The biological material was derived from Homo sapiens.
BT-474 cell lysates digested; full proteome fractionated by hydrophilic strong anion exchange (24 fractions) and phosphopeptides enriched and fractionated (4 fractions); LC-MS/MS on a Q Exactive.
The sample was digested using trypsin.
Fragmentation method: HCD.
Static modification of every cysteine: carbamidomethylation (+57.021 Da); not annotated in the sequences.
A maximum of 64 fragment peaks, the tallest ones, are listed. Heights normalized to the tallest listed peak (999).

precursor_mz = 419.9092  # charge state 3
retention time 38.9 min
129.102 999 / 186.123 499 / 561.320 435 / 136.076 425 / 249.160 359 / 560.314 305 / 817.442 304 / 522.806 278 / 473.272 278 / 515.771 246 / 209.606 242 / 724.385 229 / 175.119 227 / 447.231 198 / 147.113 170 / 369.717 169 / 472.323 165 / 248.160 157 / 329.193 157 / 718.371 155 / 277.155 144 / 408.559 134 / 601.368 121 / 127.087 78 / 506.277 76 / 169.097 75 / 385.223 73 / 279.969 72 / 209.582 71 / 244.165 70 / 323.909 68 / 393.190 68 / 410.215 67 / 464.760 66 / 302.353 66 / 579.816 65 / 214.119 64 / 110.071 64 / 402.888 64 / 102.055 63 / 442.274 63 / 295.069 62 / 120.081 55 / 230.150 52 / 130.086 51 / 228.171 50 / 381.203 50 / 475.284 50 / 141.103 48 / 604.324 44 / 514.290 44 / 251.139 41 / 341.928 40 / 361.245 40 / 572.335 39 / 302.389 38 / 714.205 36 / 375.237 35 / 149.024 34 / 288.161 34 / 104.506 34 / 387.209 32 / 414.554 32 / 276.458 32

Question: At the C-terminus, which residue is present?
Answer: K = lysine.

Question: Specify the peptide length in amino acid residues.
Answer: The peptide has 11 residues.

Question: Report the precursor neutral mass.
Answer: First m/z − 1.00728, then × 3: 1256.706 Da.

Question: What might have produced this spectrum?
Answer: NVVKVNENLTK
Match confidence: high, 99%

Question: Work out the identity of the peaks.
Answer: [(102.055, "imm E"), (129.102, "y1-H2O"), (130.086, "y1-NH3"), (147.113, "y1"), (186.123, "a2"), (214.119, "b2"), (230.150, "y2-H2O"), (248.160, "y2"), (361.245, "y3"), (464.760, "y8-NH3++"), (473.272, "y8++"), (475.284, "y4"), (514.290, "y9-NH3++"), (522.806, "y9++"), (572.335, "y10++"), (718.371, "y6"), (817.442, "y7")]

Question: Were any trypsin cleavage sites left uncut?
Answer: Total missed: 1 (after K4).

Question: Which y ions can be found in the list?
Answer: y1, y2, y3, y4, y6, y7, y8, y9 and y10.